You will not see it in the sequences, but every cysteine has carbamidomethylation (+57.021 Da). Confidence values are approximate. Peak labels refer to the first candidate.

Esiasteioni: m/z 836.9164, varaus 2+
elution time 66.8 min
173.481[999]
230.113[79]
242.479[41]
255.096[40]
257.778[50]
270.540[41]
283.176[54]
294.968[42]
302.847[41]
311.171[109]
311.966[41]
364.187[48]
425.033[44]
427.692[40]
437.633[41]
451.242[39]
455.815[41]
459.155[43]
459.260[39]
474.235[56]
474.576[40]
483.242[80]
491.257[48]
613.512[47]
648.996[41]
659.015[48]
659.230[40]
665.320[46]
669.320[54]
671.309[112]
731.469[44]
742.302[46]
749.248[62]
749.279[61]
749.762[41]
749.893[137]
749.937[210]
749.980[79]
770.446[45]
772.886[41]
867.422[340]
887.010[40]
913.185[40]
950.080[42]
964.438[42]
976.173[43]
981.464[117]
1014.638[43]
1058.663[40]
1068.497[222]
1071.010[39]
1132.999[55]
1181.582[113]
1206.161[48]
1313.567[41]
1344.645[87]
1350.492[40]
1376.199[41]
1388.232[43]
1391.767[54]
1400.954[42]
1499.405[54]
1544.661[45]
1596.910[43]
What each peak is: 867.422 -> y7, 1068.497 -> y9, 981.464 -> y8, 1181.582 -> y10, 311.171 -> b4-H2O, 1344.645 -> y11, 483.242 -> y4, 230.113 -> b3, 474.235 -> b5-H2O, 669.320 -> y5, 364.187 -> int TVY, 964.438 -> y8-NH3, 772.886 -> y13²⁺
Match: GATVYLSNPTWGNHR (0.99)
Mods: none; Molecular formula: C74H109N23O22; Bond coverage: 9 of 14; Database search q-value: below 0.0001; From protein: Aspartate aminotransferase (CHLRE_02g097900v5, A8I263); Position in protein: 148-162; Species: Chlamydomonas reinhardtii; Neutral mass: 1671.818 Da; Order not shown by the fragments: G1-A2, P9-T10, G12-R15

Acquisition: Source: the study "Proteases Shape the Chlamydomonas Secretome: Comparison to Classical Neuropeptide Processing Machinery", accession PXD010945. The sample is from Chlamydomonas reinhardtii. Sample conditions: material: soluble secretome of mating gametes; extract: SDS-PAGE gel slice, tryptic digest. Peptides were produced with trypsin as the protease. Run on Orbitrap Fusion, fragmented with HCD.